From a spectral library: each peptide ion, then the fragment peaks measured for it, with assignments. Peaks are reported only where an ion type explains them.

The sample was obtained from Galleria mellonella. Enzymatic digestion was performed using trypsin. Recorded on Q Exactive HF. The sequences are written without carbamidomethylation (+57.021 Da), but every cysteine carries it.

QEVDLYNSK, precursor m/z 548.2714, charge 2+
```
201.124;0.14 "internal-EV-CO"
202.083;0.08 "internal-NS"
215.103;0.23 "internal-VD"
216.135;0.16 "y2-H2O"
229.119;0.10 "internal-EV"
230.114;0.25 "a2"
234.145;0.57 "y2"
240.098;0.39 "b2-H2O"
241.082;0.24 "b2-NH3"
249.160;0.06 "internal-LY-CO"
258.109;0.18 "b2"
277.155;0.06 "internal-LY"
278.114;0.17 "internal-YN"
328.187;0.09 "internal-VDL"
330.178;0.07 "y3-H2O"
331.162;0.28 "y3-NH3"
339.167;0.14 "b3-H2O"
340.150;0.17 "b3-NH3"
348.189;0.63 "y3"
357.177;0.04 "b3"
365.147;0.06 "internal-YNS"
392.181;0.08 "internal-DLY"
454.194;0.48 "b4-H2O"
455.181;0.27 "b4-NH3"
493.242;0.05 "y4-H2O"
494.226;0.15 "y4-NH3"
506.225;0.04 "internal-DLYN"
511.252;0.74 "y4"
539.266;0.52 "precursor-H2O++"
567.279;0.36 "b5-H2O"
607.310;0.05 "y5-NH3"
624.336;0.56 "y5"
721.355;0.13 "y6-H2O"
730.341;0.20 "b6-H2O"
739.363;1.00 "y6"
820.423;0.06 "y7-H2O"
838.432;0.45 "y7"
844.385;0.17 "b7-H2O"
949.458;0.04 "y8-H2O"
967.473;0.08 "y8"
```
Estimated probability: 0.99

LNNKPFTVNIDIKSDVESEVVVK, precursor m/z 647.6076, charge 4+
```
200.140;0.52 "a2"
211.109;0.27 "b2-NH3"
228.135;0.79 "b2"
246.182;0.57 "y2"
343.163;0.53 "internal-NID"
345.251;0.40 "y3"
346.178;0.30 "internal-PFT"
444.319;0.26 "y4"
609.835;0.44 "y11++"
660.397;0.49 "y6"
666.380;0.31 "y12++"
672.377;0.21 "internal-PFTVNI"
723.890;0.32 "y13++"
724.392;0.36 "y13++ M+1"
780.426;0.23 "y14++"
789.439;0.47 "y7"
815.442;0.56 "b7"
837.457;0.35 "y15++"
837.955;0.41 "y15++ M+1"
1003.533;0.35 "y9"
1059.573;0.30 "y19++"
1090.567;1.00 "y10"
1218.664;0.47 "y11"
1446.783;0.21 "y13"
```
Estimated probability: 0.99